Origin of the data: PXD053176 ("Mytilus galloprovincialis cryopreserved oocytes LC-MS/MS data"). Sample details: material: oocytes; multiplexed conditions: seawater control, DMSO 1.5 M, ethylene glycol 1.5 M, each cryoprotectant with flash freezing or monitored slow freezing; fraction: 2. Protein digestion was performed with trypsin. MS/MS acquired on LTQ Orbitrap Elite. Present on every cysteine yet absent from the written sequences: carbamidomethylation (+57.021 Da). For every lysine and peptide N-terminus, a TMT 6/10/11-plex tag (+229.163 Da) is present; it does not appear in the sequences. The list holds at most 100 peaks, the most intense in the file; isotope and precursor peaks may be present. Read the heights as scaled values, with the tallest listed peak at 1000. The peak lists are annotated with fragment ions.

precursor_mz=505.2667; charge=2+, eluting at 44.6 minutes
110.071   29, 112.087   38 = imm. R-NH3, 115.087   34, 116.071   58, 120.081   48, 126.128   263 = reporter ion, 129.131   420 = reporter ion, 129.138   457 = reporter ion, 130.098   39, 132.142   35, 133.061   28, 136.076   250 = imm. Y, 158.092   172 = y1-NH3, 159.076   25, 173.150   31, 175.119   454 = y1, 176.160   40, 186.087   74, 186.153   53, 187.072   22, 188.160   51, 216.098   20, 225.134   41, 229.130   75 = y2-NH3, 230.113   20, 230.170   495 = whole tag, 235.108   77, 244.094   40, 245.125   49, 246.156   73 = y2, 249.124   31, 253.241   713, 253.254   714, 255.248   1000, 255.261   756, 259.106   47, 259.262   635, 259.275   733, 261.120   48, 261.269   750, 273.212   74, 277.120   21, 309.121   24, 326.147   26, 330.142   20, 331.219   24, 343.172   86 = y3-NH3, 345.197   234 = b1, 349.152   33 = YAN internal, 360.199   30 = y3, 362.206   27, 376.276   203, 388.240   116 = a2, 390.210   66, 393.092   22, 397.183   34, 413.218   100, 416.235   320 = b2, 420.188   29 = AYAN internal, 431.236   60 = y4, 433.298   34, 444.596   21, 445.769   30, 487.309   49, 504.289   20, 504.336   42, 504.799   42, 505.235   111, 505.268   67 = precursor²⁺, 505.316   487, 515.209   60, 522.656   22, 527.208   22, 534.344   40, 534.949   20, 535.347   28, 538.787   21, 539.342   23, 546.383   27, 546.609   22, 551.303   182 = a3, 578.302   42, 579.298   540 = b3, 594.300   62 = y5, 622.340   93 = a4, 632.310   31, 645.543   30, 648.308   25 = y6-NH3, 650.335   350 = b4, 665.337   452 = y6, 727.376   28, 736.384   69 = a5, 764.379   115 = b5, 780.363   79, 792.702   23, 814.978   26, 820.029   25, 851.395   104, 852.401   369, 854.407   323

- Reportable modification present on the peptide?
  No.

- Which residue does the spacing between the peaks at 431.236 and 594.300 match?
  They sit 163.064 apart, and that matches tyrosine (Y) (residue mass 163.063).

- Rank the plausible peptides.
  DAYANAR (confidence 0.99)

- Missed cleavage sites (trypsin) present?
  Missed sites: 0.

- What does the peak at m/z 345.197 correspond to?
  m/z 345.197 corresponds to b1, i.e. the first residue (D), charge 1+.